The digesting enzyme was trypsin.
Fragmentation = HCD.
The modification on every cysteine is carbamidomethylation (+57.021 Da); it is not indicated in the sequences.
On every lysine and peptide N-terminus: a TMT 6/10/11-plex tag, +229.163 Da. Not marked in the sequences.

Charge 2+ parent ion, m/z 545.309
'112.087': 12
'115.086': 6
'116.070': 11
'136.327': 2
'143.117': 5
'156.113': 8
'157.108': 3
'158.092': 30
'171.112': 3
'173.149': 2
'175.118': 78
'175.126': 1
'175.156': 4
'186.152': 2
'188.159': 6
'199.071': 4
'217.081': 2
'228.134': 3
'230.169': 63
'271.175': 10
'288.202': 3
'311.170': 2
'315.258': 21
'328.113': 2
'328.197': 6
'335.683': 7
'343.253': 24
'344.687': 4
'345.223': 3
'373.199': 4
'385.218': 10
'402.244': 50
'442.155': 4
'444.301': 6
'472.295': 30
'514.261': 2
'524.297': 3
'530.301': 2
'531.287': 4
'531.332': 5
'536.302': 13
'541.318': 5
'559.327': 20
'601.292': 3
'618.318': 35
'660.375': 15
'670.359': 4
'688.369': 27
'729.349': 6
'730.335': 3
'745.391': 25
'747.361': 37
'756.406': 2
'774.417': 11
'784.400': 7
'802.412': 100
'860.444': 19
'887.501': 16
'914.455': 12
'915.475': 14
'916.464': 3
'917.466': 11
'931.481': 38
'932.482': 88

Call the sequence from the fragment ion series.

A neutral mass of 1088.603 Da follows from the precursor at m/z 545.309 with charge 2+.

y-ion series, C-terminus onward, starting at 19.018 (water plus a proton):
y1 175.118: +156.100 = R
y2 288.202: +113.084 = L/I
y3 345.223: +57.021 = G
y4 402.244: +57.021 = G
y5 531.287: +129.043 = E
y6 618.318: +87.031 = S
y7 747.361: +129.043 = E
Mass difference, last y ion to MH+: 342.25 = L/I with the terminal +229.16

b-ion series, N-terminus onward, starting at 1.007 (a proton):
b1 343.253: +342.246 = L/I with the terminal +229.16
b2 472.295: +129.042 = E
b3 559.327: +87.032 = S
b4 688.369: +129.042 = E
b5 745.391: +57.022 = G
b6 802.412: +57.021 = G
Difference between MH+ less water and the last b ion: 269.19 = a gap, perhaps L/I + R

Matched to IESEGGLR, 1088.603 Da calc. The ladders do not distinguish L from I.

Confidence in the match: 0.99
Marked peaks: 802.412: b6, 175.118: y1, 230.169: whole tag, 402.244: y4, 747.361: y7, 618.318: y6, 158.092: y1-17, 472.295: b2, 688.369: b4, 745.391: b5, 343.253: b1, 315.258: a1, 559.327: b3, 660.375: a4, 536.302: prec-18(2+), 112.087: Imm-R-17, 774.417: a6, 385.218: y4-17, 271.175: y2-17, 784.400: b6-18, 328.197: y3-17, 444.301: a2, 729.349: y7-18, 541.318: b3-18, 143.117: internal GL-28, 531.332: a3, 670.359: b4-18, 531.287: y5, 199.071: internal ES-18, 171.112: internal GL, 345.223: y3, 288.202: y2, 157.108: y1-18, 601.292: y6-17, 228.134: internal GGL, 730.335: y7-17, 217.081: internal ES, 514.261: y5-17